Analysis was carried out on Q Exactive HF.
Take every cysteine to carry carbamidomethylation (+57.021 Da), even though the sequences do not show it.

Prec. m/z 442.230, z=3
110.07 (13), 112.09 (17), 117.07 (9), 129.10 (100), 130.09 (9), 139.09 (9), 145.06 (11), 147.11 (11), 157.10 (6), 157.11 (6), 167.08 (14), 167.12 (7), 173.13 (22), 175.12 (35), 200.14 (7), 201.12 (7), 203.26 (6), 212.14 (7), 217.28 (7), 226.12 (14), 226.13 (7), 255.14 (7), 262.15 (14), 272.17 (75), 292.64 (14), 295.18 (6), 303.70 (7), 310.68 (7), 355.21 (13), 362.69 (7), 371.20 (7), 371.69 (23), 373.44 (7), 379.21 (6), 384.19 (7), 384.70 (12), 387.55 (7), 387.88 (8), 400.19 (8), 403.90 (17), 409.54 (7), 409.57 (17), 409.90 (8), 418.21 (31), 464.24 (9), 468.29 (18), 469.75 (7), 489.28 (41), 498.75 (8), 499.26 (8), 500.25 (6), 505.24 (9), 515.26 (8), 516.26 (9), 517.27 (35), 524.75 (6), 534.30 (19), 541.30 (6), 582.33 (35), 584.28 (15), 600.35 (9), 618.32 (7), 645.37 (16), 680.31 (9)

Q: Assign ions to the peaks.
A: 112.09 -> imm R-NH3, 157.11 -> y1-H2O, 175.12 -> y1, 226.13 -> b2-H2O, 255.14 -> y2-NH3, 272.17 -> y2, 355.21 -> y3-H3PO4, 371.20 -> b7-H2O++, 371.69 -> b7-NH3++, 400.19 -> b4-H2O, 409.57 -> prec-H3PO4+++, 409.90 -> prec-H3PO4+++ M+1, 418.21 -> b4, 468.29 -> y4-H3PO4, 489.28 -> a5, 500.25 -> b5-NH3, 517.27 -> b5, 582.33 -> y5-H3PO4, 645.37 -> b6, 680.31 -> y5

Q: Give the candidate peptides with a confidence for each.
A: RSSSVKNIT(+79.97)PR
Match confidence: 99%

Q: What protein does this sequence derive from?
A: Sex comb on midleg-like protein 2 (SCML2, Q9UQR0), residues 297 to 307.